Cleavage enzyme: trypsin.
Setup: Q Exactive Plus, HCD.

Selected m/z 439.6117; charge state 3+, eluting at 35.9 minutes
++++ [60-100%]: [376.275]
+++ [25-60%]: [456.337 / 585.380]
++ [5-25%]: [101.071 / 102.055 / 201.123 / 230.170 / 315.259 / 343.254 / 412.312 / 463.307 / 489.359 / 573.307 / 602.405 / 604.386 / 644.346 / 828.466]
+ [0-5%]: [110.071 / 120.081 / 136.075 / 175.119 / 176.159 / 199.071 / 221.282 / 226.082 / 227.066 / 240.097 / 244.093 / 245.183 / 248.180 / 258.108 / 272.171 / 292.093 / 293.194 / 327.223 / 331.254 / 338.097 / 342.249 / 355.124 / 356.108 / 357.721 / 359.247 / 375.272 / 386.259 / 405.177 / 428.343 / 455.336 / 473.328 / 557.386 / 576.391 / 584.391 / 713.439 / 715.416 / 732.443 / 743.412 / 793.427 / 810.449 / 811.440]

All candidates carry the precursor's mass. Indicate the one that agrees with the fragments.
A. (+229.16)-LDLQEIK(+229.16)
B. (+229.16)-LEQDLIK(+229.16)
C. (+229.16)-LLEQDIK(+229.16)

Candidate C. b and y ion matches: 5 for A, 5 for B and 10 for C.

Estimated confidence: 0.99
Peak annotations:
- 101.071: imm. Q
- 102.055: imm. E
- 230.170: cleaved tag
- 240.097: internal EQ-H2O
- 244.093: internal QD
- 245.183: y2++
- 258.108: internal EQ
- 315.259: a1+
- 343.254: b1+
- 357.721: y4-H2O++
- 359.247: y1-NH3+
- 376.275: y1+
- 428.343: a2+
- 456.337: b2+
- 489.359: y2+
- 557.386: a3+
- 585.380: b3+
- 604.386: y3+
- 713.439: b4+
- 715.416: y4-NH3+
- 732.443: y4+
- 810.449: b5-H2O+
- 811.440: b5-NH3+
- 828.466: b5+